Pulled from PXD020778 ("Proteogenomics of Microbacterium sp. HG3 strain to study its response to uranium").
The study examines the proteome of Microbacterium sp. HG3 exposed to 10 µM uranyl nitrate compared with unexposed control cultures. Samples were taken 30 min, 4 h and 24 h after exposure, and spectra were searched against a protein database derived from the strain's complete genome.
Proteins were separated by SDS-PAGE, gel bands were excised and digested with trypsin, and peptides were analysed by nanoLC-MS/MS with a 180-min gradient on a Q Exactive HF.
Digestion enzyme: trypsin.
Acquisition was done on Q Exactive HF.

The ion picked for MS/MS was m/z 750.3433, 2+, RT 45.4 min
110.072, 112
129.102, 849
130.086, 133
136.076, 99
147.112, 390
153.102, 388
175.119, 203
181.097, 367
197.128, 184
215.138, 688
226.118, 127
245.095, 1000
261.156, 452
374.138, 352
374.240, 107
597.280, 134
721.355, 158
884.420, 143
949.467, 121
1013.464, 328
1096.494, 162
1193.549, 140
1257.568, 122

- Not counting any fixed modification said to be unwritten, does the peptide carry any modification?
  Yep: oxidation on M4 and oxidation on M8.

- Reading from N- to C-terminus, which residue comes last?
  Lysine, written K.

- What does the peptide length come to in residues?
  12 residues.

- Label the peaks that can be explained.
  147.11 y1 | 261.16 y2 | 374.24 y3 | 721.36 y6 | 884.42 y7 | 1013.46 y8 | 129.10 y1-H2O | 130.09 y1-NH3 | 949.47 y8-CH4SO | 1096.49 y9-CH4SO | 1193.55 y10-CH4SO | 215.14 a2 | 374.14 int PM(ox)E | 136.08 imm Y

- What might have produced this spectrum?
  ELPM(ox)EYAM(ox)ELNK
Certainty: very strong, 99%

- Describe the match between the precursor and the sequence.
  The error is +2.5 ppm relative to the theoretical m/z of 750.3415.